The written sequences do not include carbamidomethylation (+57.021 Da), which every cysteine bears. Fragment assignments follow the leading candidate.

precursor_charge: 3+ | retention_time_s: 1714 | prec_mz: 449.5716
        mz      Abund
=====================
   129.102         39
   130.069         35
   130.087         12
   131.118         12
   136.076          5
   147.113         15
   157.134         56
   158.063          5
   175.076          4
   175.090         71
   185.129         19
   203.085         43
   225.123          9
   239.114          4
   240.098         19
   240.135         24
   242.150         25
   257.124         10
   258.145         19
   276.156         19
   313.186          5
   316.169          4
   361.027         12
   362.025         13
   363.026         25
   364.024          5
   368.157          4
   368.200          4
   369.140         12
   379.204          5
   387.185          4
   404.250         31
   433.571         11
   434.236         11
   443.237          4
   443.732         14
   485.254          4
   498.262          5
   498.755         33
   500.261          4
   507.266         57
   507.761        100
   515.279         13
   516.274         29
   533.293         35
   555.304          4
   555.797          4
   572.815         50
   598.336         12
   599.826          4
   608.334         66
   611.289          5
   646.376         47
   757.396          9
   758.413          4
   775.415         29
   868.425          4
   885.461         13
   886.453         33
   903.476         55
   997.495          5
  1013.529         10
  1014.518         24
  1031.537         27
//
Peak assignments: 147.113 (y1 +K); 276.156 (y2 +E); 404.250 (y3 +K); 533.293 (y4 +E); 646.376 (y5 +L); 775.415 (y6 +E); 903.476 (y7 +Q); 1031.537 (y8 +Q); 516.274 (y8(2+)); 572.815 (y9(2+) +I); 608.334 (y10(2+) +A); 203.085 (b2 +MA); 316.169 (b3 +I); 129.102 (y1-H2O); 130.087 (y1-NH3); 258.145 (y2-H2O); 130.069 (y2-NH3(2+)); 515.279 (y4-H2O); 379.204 (y6-H2O(2+)); 885.461 (y7-H2O); 886.453 (y7-NH3); 443.237 (y7-H2O(2+)); 443.732 (y7-NH3(2+)); 1013.529 (y8-H2O); 1014.518 (y8-NH3); 507.266 (y8-H2O(2+)); 507.761 (y8-NH3(2+)); 175.090 (a2); 157.134 (internal AI-CO); 185.129 (internal AI); 242.150 (internal IQ); 257.124 (internal QQ); 313.186 (internal AIQ); 387.185 (internal EKE)
Ranking:
#1 MAIQQELEKEK (99%)
Modifications: none | Mass error: +1.3 ppm | Explained intensity: 79% | Bond coverage: 10 of 10 | Source protein: STAM-binding protein (STAMBP, O95630) | Order not shown by the fragments: none

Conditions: Derived from Homo sapiens. Peptides were fragmented with HCD.